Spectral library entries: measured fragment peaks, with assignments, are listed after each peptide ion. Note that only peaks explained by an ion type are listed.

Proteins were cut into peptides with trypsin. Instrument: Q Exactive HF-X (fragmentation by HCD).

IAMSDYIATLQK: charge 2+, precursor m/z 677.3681
101.07=7 = imm. Q
104.05=57 = imm. M
129.10=14 = y1-H2O
130.09=13 = y1-NH3
136.08=31 = imm. Y
147.11=26 = y1
157.14=69 = a2
175.09=10 = AM-CO internal
185.13=100 = b2
191.09=9 = MS-CO internal
203.09=7 = AM internal
219.08=12 = MS internal
242.15=6 = LQ internal
257.16=7 = y2-H2O
258.15=6 = y2-NH3
275.18=15 = y2
316.17=7 = b3
334.11=13 = MSD internal
366.14=8 = SDY internal
388.26=17 = y3
489.31=31 = y4
560.35=46 = y5
673.43=27 = y6
836.51=22 = y7
951.53=26 = y8
1038.56=61 = y9
1169.60=43 = y10
1240.64=24 = y11
Est. probability: 99%

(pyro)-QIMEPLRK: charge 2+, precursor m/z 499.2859
102.06=7 = imm. E
104.05=45 = imm. M
129.10=16 = y1-H2O
130.09=16 = y1-NH3
147.11=26 = y1
197.13=22 = a2
257.18=7 = y4++
303.22=5 = y2
312.70=12 = y5-H2O++
356.17=21 = b3
367.25=5 = PLR internal
387.23=9 = y6++
490.77=4 = precursor-NH3++
513.36=100 = y4
624.39=4 = y5-H2O
642.40=21 = y5
Est. probability: 99%

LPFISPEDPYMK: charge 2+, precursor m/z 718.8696
104.05=5 = imm. M
120.08=41 = imm. F
129.10=14 = y1-H2O
130.09=8 = y1-NH3
136.08=17 = imm. Y
147.11=18 = y1
183.15=33 = a2
201.13=7 = IS internal
211.15=42 = b2
217.14=33 = PF-CO internal
233.17=16 = FI-CO internal
245.13=55 = PF internal
261.13=10 = y2-NH3
261.16=7 = FI internal
278.16=21 = y2
330.22=4 = a3
342.14=7 = PED internal
358.22=70 = b3
392.17=6 = PYM internal
429.17=5 = SPED internal
440.21=5 = y7++
443.31=16 = a4
445.25=15 = PFIS internal
471.30=12 = b4
530.34=4 = a5
538.28=100 = y4
558.34=10 = b5
653.31=11 = y5
662.32=19 = y11++
879.40=51 = y7
899.46=17 = b8
948.42=5 = y8-H2O
966.44=79 = y8
1079.52=35 = y9
1226.59=28 = y10
1323.64=4 = y11
Est. probability: 99%